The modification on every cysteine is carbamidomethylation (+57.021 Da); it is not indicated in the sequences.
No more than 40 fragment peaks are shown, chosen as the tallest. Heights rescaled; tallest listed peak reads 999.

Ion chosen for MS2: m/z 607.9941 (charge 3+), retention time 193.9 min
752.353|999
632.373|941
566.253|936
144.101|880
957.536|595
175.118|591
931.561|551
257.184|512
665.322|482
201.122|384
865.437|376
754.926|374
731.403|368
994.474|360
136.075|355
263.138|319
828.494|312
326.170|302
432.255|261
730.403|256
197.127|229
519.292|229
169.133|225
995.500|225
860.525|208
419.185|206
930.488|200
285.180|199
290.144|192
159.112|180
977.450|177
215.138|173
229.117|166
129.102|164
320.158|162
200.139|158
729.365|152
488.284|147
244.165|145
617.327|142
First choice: KAGYVIPVEISVFEDR
ID confidence: 99%
Alternatives: nothing close
Mods: none | Molecular formula: C84H132N20O25 | Monoisotopic mass: 1820.9672 Da | Mass error: -3.7 ppm | Share of listed intensity explained: 63% | Backbone bonds with an ion: 11 of 15 | Neutral mass: 1820.960 Da
Assignments: y1 = 175.12; y2 = 290.14; y3 = 419.19; y4 = 566.25; y5 = 665.32; y6 = 752.35; y7 = 865.44; y8 = 994.47; b2 = 200.14; b5 = 519.29; b6 = 632.37; b8 = 828.49; b9 = 957.54; y8-NH3 = 977.45; PV-CO internal = 169.13; PV internal = 197.13; IS internal = 201.12; VE internal = 229.12; YV internal = 263.14; GYV internal = 320.16; PVE internal = 326.17; immonium Y = 136.08

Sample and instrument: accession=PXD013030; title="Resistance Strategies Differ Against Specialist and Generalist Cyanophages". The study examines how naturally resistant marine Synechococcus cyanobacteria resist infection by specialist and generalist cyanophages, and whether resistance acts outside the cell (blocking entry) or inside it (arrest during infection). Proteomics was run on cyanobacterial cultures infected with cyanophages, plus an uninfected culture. Digestion of the proteins employed trypsin. The instrument was Q Exactive, and the fragmentation method was HCD.